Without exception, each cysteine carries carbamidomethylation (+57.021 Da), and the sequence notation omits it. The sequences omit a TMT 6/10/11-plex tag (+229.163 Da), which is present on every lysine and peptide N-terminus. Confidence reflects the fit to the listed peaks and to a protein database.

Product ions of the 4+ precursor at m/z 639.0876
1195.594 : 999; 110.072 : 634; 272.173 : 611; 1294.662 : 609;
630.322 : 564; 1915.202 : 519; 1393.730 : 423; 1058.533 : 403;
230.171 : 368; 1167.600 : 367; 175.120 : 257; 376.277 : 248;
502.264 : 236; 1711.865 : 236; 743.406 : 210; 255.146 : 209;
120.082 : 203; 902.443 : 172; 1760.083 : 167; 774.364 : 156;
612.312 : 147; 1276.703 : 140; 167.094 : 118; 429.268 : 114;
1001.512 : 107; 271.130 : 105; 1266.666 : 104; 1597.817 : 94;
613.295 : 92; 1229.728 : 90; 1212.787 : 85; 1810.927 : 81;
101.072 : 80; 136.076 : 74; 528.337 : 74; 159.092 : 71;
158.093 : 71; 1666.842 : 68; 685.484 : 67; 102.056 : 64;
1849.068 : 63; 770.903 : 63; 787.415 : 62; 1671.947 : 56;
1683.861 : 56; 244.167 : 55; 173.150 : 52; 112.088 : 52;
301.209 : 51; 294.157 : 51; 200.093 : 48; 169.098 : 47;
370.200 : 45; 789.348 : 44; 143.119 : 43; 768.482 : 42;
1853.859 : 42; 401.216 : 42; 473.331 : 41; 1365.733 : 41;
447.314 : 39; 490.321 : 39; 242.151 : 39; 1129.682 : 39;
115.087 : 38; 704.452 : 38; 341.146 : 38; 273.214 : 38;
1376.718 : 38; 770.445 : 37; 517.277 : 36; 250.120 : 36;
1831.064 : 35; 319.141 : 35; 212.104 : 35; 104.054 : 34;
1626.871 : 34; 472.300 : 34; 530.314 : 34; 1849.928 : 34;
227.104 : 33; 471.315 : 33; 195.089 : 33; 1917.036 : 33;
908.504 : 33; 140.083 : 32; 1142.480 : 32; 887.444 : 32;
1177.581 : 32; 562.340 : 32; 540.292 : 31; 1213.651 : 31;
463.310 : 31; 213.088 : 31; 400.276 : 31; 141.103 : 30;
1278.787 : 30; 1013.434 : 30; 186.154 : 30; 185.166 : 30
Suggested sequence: AQVSGDDVGHVVFGNVIQTEPR - confident, 99%
PTMs: only the fixed ones
Elemental formula: C108[13C]4H178N31[15N]O36
Calculated mass: 2552.3186 Da
Intensity explained: 70%
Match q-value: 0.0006
Protein: Beta-ketothiolase BktB (bktB, Q0KBP1)
Taxon: Cupriavidus necator
Precursor neutral mass: 2552.321 Da
Residues whose order the peaks leave open: S4-D6
Peak labels: 101.072 [imm Q]; 102.056 [imm E]; 110.072 [imm H]; 112.088 [imm R-NH3]; 120.082 [imm F]; 158.093 [y1-NH3]; 167.094 [int GH-CO]; 175.120 [y1]; 195.089 [int GH]; 227.104 [int EP]; 230.171 [tag ion]; 242.151 [int IQ]; 255.146 [y2-NH3]; 272.173 [y2]; 273.214 [a1]; 294.157 [int VGH]; 301.209 [b1]; 319.141 [int FGN]; 401.216 [y3]; 429.268 [b2]; 502.264 [y4]; 528.337 [b3]; 612.312 [y5-H2O]; 613.295 [y5-NH3]; 630.322 [y5]; 743.406 [y6]; 770.903 [b13(2+)]; 787.415 [b6]; 902.443 [b7]; 1001.512 [b8]; 1058.533 [b9]; 1167.600 [a10]; 1177.581 [b10-H2O]; 1195.594 [b10]; 1266.666 [a11]; 1294.662 [b11]; 1365.733 [a12]; 1393.730 [b12]; 1597.817 [b14]; 1683.861 [a15]; 1711.865 [b15]; 1810.927 [b16]

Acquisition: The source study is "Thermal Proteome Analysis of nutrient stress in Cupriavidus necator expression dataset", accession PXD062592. Organism: Cupriavidus necator H16. Experimental condition: strain: H16; material: cells. Digested with trypsin. Acquisition was done on Q Exactive. The peak lists were processed by MaxQuant, which moves fragments of known charge to their 1+ m/z.